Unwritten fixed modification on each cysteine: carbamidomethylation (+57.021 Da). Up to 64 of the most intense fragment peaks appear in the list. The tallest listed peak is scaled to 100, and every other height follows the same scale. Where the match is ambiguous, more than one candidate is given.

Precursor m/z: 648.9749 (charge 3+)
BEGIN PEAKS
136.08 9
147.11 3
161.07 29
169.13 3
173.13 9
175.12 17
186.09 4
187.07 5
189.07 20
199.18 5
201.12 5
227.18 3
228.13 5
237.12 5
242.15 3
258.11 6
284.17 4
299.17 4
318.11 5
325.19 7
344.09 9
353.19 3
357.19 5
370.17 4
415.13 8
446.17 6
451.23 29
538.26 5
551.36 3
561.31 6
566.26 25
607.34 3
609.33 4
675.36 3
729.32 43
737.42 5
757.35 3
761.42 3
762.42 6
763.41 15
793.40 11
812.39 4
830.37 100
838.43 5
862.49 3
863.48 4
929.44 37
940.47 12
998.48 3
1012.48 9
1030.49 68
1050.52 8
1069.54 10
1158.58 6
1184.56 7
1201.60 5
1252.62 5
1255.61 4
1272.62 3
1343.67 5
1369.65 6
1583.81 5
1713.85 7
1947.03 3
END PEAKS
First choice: GMEGAINAK[Carbamyl]TVTYDFER - 0.90
Formula: C83H129N23O29S
Calculated monoisotopic mass: 1943.9047 Da
Precursor mass error: -1.0 ppm
Explained intensity: 70%
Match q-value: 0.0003
Ion assignments:
BEGIN PEAKS
136.08 9 Y immonium
147.11 3 unknown
161.07 29 a2
169.13 3 unknown
173.13 9 int. TV-28
175.12 17 y1
186.09 4 int. NA
187.07 5 int. EG
189.07 20 b2
199.18 5 unknown
201.12 5 int. TV
227.18 3 unknown
228.13 5 int. IN
237.12 5 unknown
242.15 3 int. GAI
258.11 6 int. EGA
284.17 4 unknown
299.17 4 int. AIN
318.11 5 b3
325.19 7 unknown
344.09 9 unknown
353.19 3 unknown
357.19 5 int. NAK[Carbamyl]
370.17 4 unknown
415.13 8 unknown
446.17 6 b5
451.23 29 y3
538.26 5 unknown
551.36 3 unknown
561.31 6 unknown
566.26 25 y4
607.34 3 unknown
609.33 4 unknown
675.36 3 unknown
729.32 43 y5
737.42 5 unknown
757.35 3 unknown
761.42 3 unknown
762.42 6 unknown
763.41 15 unknown
793.40 11 unknown
812.39 4 unknown
830.37 100 y6
838.43 5 unknown
862.49 3 unknown
863.48 4 unknown
929.44 37 y7
940.47 12 unknown
998.48 3 b10-18
1012.48 9 y8-18
1030.49 68 y8
1050.52 8 unknown
1069.54 10 unknown
1158.58 6 unknown
1184.56 7 y9-17
1201.60 5 y9
1252.62 5 unknown
1255.61 4 y10-17
1272.62 3 y10
1343.67 5 unknown
1369.65 6 y11-17
1583.81 5 unknown
1713.85 7 unknown
1947.03 3 unknown
END PEAKS

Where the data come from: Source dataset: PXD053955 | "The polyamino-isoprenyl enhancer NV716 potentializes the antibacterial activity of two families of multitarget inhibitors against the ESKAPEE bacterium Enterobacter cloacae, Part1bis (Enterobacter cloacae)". In terms of species, the sample is from Enterobacter cloacae. Experimental condition: strain: ATCC 23355; material: cell lysate; extract: streptavidin enrichment of click-labelled proteins. Enzyme used for proteolysis: trypsin. The mass spectrometer used for acquisition was Q Exactive Plus. Charge deconvolution was applied to those fragments whose charge was readable.